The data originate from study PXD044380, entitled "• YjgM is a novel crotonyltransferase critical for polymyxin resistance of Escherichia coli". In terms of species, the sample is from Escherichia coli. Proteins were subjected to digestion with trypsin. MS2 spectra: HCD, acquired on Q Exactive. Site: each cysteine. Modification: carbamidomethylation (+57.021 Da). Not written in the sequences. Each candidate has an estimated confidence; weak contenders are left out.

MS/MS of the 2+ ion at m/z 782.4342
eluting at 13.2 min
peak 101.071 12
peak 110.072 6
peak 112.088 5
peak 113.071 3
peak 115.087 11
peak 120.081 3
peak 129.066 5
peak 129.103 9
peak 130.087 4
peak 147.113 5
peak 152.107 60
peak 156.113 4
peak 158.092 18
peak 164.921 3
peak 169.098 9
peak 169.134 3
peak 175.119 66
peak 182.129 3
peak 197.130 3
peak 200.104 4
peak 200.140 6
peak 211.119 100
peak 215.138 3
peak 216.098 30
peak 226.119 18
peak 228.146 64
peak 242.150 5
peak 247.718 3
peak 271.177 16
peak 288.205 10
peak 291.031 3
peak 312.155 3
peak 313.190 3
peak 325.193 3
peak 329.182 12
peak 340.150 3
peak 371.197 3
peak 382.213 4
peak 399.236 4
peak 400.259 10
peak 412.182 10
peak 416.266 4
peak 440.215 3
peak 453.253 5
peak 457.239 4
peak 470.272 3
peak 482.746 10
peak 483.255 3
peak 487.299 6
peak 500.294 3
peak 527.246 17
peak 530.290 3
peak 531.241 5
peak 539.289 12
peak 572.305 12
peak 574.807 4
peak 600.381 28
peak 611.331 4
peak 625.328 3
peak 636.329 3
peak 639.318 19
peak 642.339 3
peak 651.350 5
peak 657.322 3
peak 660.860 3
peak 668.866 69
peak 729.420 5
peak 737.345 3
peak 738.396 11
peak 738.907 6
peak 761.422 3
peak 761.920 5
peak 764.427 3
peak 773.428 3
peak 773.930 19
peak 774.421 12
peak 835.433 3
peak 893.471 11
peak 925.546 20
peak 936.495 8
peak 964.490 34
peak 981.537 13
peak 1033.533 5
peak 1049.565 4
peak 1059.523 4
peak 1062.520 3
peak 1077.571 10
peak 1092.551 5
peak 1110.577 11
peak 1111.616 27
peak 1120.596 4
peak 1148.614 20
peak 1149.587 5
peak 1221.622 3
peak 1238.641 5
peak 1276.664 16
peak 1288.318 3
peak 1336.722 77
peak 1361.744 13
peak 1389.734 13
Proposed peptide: ARPQGEK[Crotonyl]ELAQLR 0.99
Mods: crotonylation on K7 | Elemental formula: C67H114N22O21 | Monoisotopic mass: 1562.8529 Da | Error: +0.6 ppm | Species: Escherichia coli | Stretches of unproven order: A1-R2, G5-E6
Peak identities: {"175.119": "y1", "288.205": "y2", "416.266": "y3", "487.299": "y4", "600.381": "y5", "729.420": "y6", "925.546": "y7", "1111.616": "y9", "1336.722": "y11", "668.866": "y11²⁺", "228.146": "b2", "325.193": "b3", "453.253": "b4", "639.318": "b6", "835.433": "b7", "964.490": "b8", "482.746": "b8²⁺", "1077.571": "b9", "539.289": "b9²⁺", "1148.614": "b10", "574.807": "b10²⁺", "1276.664": "b11", "1389.734": "b12", "158.092": "y1-NH3", "271.177": "y2-NH3", "399.236": "y3-NH3", "470.272": "y4-NH3", "611.331": "y10-H2O²⁺", "738.396": "y12-NH3²⁺", "211.119": "b2-NH3", "530.290": "b9-H2O²⁺", "936.495": "a8", "773.428": "precursor-H2O²⁺", "773.930": "precursor-NH3²⁺", "200.104": "AQ internal", "226.119": "PQ internal", "242.150": "QL internal", "313.190": "LAQ internal", "412.182": "PQGE internal", "737.345": "PQGEK[Crotonyl]E internal", "101.071": "Imm-Q", "112.088": "Imm-R-NH3"}